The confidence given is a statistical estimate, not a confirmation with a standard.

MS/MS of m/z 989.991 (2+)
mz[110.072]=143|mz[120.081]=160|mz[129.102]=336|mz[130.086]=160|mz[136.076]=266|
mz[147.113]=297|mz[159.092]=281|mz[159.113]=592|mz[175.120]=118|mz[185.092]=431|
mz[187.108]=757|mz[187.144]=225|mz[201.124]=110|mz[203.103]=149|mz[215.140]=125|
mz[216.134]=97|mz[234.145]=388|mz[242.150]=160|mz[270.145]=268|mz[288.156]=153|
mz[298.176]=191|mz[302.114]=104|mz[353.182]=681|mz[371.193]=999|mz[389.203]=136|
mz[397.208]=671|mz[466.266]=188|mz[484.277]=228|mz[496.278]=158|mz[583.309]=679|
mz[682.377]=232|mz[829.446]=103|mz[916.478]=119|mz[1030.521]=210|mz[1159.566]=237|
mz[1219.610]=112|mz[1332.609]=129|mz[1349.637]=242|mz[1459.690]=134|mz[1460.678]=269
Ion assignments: 147.113 [y1 +K], 234.145 [y2 +S], 397.208 [y3 +Y], 496.278 [y4 +V], 583.309 [y5 +S], 682.377 [y6 +V], 829.446 [y7 +F], 916.478 [y8 +S], 1030.521 [y9 +N], 1159.566 [y10 +E], 1349.637 [y11 +W[Trp->Kynurenin]], 187.108 [b2 +SV], 288.156 [b3 +T], 389.203 [b4 +T], 129.102 [y1-H2O], 130.086 [y1-NH3], 216.134 [y2-H2O], 1332.609 [y11-NH3], 1459.690 [y12-H2O], 1460.678 [y12-NH3], 270.145 [b3-H2O], 371.193 [b4-H2O], 484.277 [b5-H2O], 159.113 [a2], 185.092 [internal TT-H2O], 187.144 [internal TI-CO], 201.124 [internal VT], 203.103 [internal TT], 215.140 [internal TI], 242.150 [internal IQ], 120.081 [imm. F], 136.076 [imm. Y], 159.092 [imm. W]
Peptide candidates:
* SVTTIQW[Trp->Kynurenin]ENSFVSVYSK (good)
Modified residues: oxidation to kynurenine on W7 | Calculated mass: 1977.9684 Da | Share of listed intensity explained: 86% | Cleavages seen: 14 of 16 | Neutral mass: 1977.967 Da

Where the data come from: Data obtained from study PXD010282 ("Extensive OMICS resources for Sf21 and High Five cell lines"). Species in the dataset: Spodoptera frugiperda and Trichoplusia ni. Sample conditions: strain: Sf21; material: cells; extract: tryptic peptides, high pH reversed-phase prefractionated; method: MaxQuant Andromeda peak list, HCD FTMS. The digestion used trypsin. Processing: isotope clusters collapsed and converted to charge 1; other peaks left as measured.